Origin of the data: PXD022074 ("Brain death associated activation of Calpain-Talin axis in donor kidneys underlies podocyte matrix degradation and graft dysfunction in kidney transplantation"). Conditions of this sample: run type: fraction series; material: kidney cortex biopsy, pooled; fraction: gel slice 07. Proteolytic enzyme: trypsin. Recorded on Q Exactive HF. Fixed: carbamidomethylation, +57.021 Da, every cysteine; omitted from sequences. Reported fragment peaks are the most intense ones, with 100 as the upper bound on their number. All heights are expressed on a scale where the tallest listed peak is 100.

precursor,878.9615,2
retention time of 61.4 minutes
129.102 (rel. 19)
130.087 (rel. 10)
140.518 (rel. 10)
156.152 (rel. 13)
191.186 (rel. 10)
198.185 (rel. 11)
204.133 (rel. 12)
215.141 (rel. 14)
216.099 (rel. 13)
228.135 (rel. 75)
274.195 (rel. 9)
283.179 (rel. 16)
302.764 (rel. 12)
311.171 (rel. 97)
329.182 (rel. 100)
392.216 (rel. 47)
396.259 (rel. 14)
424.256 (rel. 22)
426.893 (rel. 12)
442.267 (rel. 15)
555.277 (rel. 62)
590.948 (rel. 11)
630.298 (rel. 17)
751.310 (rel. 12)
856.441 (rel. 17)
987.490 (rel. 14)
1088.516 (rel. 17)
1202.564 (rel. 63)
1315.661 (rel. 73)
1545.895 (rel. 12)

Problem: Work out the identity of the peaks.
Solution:
204.133 y2 +GK
392.216 y4 +ST
555.277 y5 +Y
856.441 y8 +STI
987.490 y9 +M
1088.516 y10 +T
1202.564 y11 +N
1315.661 y12 +L
228.135 b2 +LN
329.182 b3 +T
442.267 b4 +I
129.102 y1-H2O
130.087 y1-NH3
311.171 b3-H2O
424.256 b4-H2O
215.141 int(TI)
216.099 int(NT)

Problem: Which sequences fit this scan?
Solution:
- LNTILNTMSTIYSTGK, 99%

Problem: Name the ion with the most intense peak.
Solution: The ion b3 accounts for m/z 329.182: the first 3 residues (LNT), charge 1+.